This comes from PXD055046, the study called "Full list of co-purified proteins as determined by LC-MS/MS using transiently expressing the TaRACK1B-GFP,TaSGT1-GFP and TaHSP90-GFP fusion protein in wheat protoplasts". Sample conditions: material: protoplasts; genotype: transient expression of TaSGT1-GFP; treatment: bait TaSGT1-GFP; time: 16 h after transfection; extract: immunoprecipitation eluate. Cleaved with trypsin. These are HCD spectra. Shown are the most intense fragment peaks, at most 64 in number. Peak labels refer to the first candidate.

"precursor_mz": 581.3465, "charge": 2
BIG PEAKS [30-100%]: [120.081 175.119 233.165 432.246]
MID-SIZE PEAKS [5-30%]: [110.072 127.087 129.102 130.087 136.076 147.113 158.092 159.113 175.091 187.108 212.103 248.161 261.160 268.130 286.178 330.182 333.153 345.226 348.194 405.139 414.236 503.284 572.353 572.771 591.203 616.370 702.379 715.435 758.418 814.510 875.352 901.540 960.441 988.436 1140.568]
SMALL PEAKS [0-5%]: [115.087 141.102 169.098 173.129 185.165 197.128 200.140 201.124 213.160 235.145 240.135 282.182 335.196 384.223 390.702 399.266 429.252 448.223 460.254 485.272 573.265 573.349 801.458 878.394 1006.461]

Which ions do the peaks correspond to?
120.081 = imm F; 129.102 = y1-H2O; 130.087 = y1-NH3; 141.102 = int. AP-CO; 147.113 = y1; 159.113 = int. SV-CO; 169.098 = int. AP; 173.129 = int. LS-CO; 185.165 = int. VL-CO; 187.108 = int. SV; 201.124 = int. LS; 213.160 = int. VL; 233.165 = a2; 248.161 = y2; 261.160 = b2; 282.182 = int. LAP; 286.178 = int. SVV; 330.182 = b3-H2O; 335.196 = y3; 348.194 = b3; 414.236 = y4-H2O; 429.252 = b4-H2O; 432.246 = y4; 485.272 = y5-H2O; 503.284 = y5; 616.370 = y6; 715.435 = y7; 814.510 = y8; 901.540 = y9

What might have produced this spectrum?
FLSVVLAPSTK
Match confidence: very high, 99%

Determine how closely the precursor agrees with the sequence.
Taking 581.3475 as the calculated m/z, the error equals -1.8 ppm.

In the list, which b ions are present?
b2 and b3.